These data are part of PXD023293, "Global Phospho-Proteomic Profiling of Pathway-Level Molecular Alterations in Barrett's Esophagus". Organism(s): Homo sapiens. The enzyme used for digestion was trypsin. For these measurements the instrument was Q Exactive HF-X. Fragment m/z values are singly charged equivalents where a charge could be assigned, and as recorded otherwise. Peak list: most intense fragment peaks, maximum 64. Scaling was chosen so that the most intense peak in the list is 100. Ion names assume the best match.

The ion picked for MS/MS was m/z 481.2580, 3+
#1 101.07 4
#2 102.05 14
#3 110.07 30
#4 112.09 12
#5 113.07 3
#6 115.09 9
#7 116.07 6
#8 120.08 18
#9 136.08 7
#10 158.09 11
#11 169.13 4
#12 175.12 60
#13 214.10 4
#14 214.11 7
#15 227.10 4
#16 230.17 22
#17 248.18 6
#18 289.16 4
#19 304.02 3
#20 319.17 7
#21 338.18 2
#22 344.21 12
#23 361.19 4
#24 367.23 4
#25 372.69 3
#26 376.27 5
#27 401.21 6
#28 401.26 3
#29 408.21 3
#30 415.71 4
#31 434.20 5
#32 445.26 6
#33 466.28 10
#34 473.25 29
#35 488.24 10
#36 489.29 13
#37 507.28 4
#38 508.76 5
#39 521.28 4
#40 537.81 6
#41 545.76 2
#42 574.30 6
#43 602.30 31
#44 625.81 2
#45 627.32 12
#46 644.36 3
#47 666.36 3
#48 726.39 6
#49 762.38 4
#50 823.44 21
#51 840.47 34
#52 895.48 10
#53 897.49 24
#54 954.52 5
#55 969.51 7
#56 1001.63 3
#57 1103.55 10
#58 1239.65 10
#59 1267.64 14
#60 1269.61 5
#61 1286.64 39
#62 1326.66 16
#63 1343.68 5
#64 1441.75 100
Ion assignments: 175.12 is y1 | 401.21 is y3 | 488.24 is y4 | 840.47 is y7 | 969.51 is y8 | 344.21 is b1 | 473.25 is b2 | 602.30 is b3 | 954.52 is b6 | 521.28 is b7²⁺ | 1267.64 is b9 | 158.09 is y1-NH3 | 627.32 is y5-NH3 | 726.39 is y6-NH3 | 823.44 is y7-NH3 | 625.81 is b9-NH3²⁺ | 445.26 is a2 | 574.30 is a3 | 1239.65 is a9 | 1441.75 is prec | 666.36 is internal PVRSPE | 102.05 is E immonium | 112.09 is R-NH3 immonium | 230.17 is cleaved tag
Top hit: [+229.1629]-NEEPVRSPER - almost certain, 99%
Mods: a TMT 6/10/11-plex tag on the N-terminus; Molecular formula: C57[13C]4H101N18[15N]O21; Monoisotopic mass: 1440.7524 Da; Share of listed intensity explained: 59%; Bond coverage: 6 of 9; Protein's organism: Homo sapiens